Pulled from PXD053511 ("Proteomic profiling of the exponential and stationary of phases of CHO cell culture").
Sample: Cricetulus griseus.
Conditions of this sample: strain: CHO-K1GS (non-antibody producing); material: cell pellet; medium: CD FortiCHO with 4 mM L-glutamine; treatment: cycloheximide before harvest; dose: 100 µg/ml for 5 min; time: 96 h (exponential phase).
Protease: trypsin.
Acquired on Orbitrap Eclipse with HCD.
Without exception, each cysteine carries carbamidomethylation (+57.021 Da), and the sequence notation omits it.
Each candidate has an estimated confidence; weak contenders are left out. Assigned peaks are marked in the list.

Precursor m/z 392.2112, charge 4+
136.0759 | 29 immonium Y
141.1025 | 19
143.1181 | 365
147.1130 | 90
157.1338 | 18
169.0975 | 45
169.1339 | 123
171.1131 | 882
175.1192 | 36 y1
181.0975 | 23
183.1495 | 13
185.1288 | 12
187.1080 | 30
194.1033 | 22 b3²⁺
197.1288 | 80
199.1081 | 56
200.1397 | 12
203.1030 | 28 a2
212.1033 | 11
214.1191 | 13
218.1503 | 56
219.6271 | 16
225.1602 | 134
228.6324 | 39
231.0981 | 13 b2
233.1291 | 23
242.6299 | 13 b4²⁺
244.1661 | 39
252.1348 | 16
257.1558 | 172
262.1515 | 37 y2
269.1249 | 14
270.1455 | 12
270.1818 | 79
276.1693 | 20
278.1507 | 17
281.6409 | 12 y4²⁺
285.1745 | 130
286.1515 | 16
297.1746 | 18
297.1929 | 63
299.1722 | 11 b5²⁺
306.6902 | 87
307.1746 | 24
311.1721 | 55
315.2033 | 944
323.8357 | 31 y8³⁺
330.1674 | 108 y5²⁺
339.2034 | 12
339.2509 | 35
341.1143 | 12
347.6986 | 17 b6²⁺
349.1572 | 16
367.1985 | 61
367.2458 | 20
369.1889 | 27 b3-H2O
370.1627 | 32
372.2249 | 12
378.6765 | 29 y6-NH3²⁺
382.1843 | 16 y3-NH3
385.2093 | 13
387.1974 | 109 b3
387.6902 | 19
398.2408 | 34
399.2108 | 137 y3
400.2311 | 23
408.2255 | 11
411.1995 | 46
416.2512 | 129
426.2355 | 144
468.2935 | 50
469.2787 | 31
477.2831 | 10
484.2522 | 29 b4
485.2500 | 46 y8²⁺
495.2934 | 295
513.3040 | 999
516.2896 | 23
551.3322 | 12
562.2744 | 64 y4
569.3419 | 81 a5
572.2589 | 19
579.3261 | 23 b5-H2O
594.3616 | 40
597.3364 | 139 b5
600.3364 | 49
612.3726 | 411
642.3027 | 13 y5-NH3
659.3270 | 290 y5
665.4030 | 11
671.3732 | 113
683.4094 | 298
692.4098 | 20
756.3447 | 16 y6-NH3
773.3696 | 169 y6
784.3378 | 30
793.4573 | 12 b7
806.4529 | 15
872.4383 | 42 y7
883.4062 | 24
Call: TERPLPVNPYHSR
Match confidence: confident, 99%
Elemental formula: C69H108N22O20
Matched intensity: 19%
Cleavages seen: 11 of 12
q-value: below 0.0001
Organism: Cricetulus griseus
Probable second peptide in the scan: VAVPTPAK, charge 2, m/z 391.74; its peaks: 147.1130 (y1) | 171.1131 (b2) | 218.1503 (y2) | 270.1818 (b3) | 315.2033 (y3) | 416.2512 (y4) | 513.3040 (y5) | 612.3726 (y6) | 683.4094 (y7)